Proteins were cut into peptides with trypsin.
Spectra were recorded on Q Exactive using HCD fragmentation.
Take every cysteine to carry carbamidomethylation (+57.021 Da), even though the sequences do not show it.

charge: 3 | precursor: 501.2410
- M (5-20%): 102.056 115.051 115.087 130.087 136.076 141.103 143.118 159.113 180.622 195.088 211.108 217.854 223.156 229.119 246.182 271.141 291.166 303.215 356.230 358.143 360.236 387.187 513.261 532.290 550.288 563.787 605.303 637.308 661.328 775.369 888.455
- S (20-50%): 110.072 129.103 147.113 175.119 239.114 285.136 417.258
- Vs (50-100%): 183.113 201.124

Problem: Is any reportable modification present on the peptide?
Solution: Yes. Reportable: oxidation on M3 and a diglycine remnant of ubiquitin on K10.

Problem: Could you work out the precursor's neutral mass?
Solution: With 1.00728 as the proton mass, (m/z − 1.00728) × 3 = 1500.701 Da.

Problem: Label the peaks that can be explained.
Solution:
a1 102.056
imm. H 110.072
y1 175.119
a2 201.124
b2-18 211.108
b2 229.119
TH internal 239.114
b3-18 358.143
y2 417.258
y7^2 513.261
y3 532.290
y8^2 563.787
y9-64^2 605.303
y9^2 637.308
y4 661.328
y5 775.369
y6 888.455

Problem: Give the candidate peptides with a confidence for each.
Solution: EVM[Oxidation]THINEDK[GG]R (0.99)

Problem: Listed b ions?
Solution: b2.

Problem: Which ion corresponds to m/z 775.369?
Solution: The signal at m/z 775.369 corresponds to y5, namely the last 5 residues (NEDKR), charge 1+.

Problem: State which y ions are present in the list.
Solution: y1, y2, y3, y4, y5, y6, y7, y8 and y9.

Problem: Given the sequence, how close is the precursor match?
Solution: The computed m/z is 501.2403; the error is therefore +1.4 ppm.